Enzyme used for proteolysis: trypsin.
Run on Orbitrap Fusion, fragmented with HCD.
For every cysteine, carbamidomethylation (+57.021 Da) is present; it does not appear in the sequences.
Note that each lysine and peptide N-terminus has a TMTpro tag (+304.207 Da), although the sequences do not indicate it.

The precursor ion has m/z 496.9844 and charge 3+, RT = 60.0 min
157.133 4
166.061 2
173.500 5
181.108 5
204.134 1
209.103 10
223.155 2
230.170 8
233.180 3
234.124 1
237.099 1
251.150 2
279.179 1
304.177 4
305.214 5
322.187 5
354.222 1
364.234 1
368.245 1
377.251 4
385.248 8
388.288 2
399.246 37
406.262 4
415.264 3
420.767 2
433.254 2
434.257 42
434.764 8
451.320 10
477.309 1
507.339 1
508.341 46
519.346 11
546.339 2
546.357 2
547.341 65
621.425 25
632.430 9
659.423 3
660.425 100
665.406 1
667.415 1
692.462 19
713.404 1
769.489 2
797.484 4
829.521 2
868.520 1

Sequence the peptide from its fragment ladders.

The precursor ion (m/z 496.9844, charge 3+) has a neutral mass of 1487.931 Da.

For the y series, read from the C-terminus and start from water plus a proton (19.018):
y1 451.320: +432.302 = K(+304.21)
y2 508.341: +57.021 = G
y3 621.425: +113.084 = L/I
y4 692.462: +71.037 = A
y5 829.521: +137.059 = H
What remains between the final y ion and the whole peptide (MH+)? 659.42 = an unresolved gap

b series (read from the N-terminus; start 1.007, a proton):
b1 434.257: +433.250 = E with the terminal +304.21
b2 547.341: +113.084 = L/I
b3 660.425: +113.084 = L/I
b4 797.484: +137.059 = H
b5 868.520: +71.036 = A
Gap from the last b ion to MH+ - H2O: 602.41 = an unresolved gap

Spectrum assigned to EILHAIGK (calc. 1487.932 Da). Note that the steps do not separate L from I.

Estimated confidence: very strong
Annotated peaks: int HA-28 181.11, int HA 209.10, int LH-28 223.16, int LH 251.15, intact tag 305.21, int LHA 322.19, int ILH 364.23, b4^2+ 399.25, a1 406.26, y5^2+ 415.26, b1 434.26, b5^2+ 434.76, y1 451.32, y2 508.34, a2 519.35, b2 547.34, y3 621.43, a3 632.43, b3 660.43, y4 692.46, a4 769.49, b4 797.48, y5 829.52, b5 868.52